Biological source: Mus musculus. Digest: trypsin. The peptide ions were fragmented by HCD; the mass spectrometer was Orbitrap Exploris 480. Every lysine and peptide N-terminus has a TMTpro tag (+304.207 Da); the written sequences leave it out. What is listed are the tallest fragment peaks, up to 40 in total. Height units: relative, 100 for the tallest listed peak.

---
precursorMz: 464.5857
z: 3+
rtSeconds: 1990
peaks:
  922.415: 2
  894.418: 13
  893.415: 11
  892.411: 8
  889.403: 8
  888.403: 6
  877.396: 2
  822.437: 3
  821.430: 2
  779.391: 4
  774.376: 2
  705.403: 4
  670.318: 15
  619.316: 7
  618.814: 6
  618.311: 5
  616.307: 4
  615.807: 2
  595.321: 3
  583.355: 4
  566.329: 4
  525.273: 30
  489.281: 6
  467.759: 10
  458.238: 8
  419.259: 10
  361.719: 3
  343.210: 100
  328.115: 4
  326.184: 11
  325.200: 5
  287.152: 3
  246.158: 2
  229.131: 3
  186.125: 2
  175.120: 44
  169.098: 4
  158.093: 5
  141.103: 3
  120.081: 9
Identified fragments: y1 at 175.120 | y2 at 246.158 | y3 at 343.210 | y4 at 458.238 | y6 at 670.318 | b1 at 419.259 | b2 at 566.329 | b3++ at 361.719 | b5++ at 467.759 | b6++ at 525.273 | y1-NH3 at 158.093 | y2-NH3 at 229.131 | y3-H2O at 325.200 | y3-NH3 at 326.184 | b3-NH3 at 705.403 | int(PA-CO) at 141.103 | int(PA) at 169.098 | int(PDD) at 328.115 | imm(F) at 120.081
Best hit: NFRPDDPAR (prob. 0.99)
Mods: only the fixed ones | Chemical formula: C54[13C]7H95N17[15N]2O18 | Bond coverage: 7 of 8 | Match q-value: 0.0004 | Protein: Dynamin-1 (Dnm1, P39053) | Organism: Mus musculus | Neutral mass: 1390.735 Da